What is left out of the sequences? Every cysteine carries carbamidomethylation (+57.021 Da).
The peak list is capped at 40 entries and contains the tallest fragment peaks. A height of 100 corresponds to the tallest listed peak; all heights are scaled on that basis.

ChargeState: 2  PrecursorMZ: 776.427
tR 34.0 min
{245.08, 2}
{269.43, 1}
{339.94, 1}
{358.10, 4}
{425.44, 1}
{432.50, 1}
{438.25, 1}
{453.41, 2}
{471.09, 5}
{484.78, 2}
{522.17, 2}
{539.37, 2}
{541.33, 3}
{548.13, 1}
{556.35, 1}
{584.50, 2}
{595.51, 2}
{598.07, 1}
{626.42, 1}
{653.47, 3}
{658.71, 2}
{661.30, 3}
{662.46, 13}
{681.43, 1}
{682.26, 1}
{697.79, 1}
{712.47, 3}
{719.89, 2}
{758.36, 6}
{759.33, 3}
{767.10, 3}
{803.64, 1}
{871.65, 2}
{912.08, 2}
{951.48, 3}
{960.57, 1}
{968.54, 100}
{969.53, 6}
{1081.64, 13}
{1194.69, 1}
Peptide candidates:
  LDELLPLYYKER, 99%
Mods: none
Theoretical neutral mass: 1550.8344 Da
Backbone bonds with an ion: 8 of 11
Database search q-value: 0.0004
Order taken from the database: Y9-R12
Fragment annotation: 358.10 [b3], 471.09 [b4], 484.78 [y7^2], 541.33 [y8^2], 595.51 [y4], 662.46 [y10^2], 719.89 [y11^2], 758.36 [y5], 759.33 [y5 M+1], 871.65 [y6], 951.48 [y7-17], 968.54 [y7], 969.53 [y7 M+1], 1081.64 [y8]

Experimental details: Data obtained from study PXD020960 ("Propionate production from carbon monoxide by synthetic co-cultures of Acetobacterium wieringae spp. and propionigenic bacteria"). The study's record names Acetobacterium wieringae and Anaerotignum neopropionicum DSM 3847. Conditions of this sample: strain: Acetobacterium wieringae strain JM + Anaerotignum neopropionicum DSM 3847; material: cell pellet; treatment: carbon monoxide with 20 mM acetate; medium: basal medium with 1 mM formate, 0.1 g/L yeast extract, 20 mM acetate, CO/N2/CO2 (50:30:20) headspace; time: day 4; extract: SDS lysate, in-gel trypsin digest; fraction: gel slice 2. Protease used: trypsin. Instrument = LTQ Orbitrap; fragmentation = CID. Fragment masses are of low resolution, good to about 0.5 m/z.